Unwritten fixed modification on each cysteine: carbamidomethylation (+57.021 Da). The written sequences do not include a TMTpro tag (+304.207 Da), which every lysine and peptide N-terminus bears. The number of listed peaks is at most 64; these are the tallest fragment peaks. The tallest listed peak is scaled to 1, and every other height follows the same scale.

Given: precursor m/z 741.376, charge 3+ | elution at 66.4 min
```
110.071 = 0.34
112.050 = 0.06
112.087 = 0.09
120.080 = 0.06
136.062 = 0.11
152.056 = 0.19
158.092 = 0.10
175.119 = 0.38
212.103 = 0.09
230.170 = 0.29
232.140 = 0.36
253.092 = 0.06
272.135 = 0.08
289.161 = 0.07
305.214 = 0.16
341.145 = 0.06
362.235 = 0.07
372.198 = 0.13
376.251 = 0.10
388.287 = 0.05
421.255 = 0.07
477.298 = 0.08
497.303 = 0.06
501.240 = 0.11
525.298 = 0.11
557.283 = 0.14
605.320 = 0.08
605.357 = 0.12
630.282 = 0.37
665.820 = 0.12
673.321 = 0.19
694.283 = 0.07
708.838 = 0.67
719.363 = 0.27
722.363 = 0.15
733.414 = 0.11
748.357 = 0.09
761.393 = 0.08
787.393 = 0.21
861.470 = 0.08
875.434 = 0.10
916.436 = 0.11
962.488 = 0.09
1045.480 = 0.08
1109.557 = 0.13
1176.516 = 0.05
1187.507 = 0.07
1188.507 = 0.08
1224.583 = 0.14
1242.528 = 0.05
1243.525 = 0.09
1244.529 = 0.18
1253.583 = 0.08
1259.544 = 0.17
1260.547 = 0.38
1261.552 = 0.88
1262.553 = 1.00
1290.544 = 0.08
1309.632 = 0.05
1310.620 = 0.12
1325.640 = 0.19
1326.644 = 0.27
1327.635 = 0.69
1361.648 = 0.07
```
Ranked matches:
1. ATQQQHDFTLTQTADGR (99%)
Modifications: only the fixed ones | Chemical formula: C87[13C]7H149N27[15N]2O33 | Matched intensity: 28% | Backbone bonds with an ion: 11 of 16 | From protein: DNA-dependent protein kinase catalytic subunit (PRKDC, P78527) | Taxon: Homo sapiens | Observed mass: 2221.106 Da | Order not shown by the fragments: T9-L10, T11-D15
Matched peaks:
110.071 → immonium H
112.087 → immonium R-NH3
120.080 → immonium F
158.092 → y1-NH3
175.119 → y1
232.140 → y2
305.214 → whole tag
376.251 → b1
477.298 → b2
501.240 → y5-H2O
557.283 → b7(2+)
605.357 → b3
630.282 → y6-NH3
733.414 → b4
748.357 → y7
861.470 → b5
962.488 → y9
1109.557 → y10
1224.583 → y11
1361.648 → y12
Likely also present: GYFDEEM(ox)NR, 2+, precursor 740.84. Ions: y2 289.161, b2 525.298, y5 694.283, b4 787.393, b5 916.436, b6 1045.480

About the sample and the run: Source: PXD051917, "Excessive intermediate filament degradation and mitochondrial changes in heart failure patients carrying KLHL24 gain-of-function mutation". The sample analysed here came from Homo sapiens. The protein sample was treated with trypsin for digestion. Instrument used: Orbitrap Exploris 480. Fragmentation used: HCD.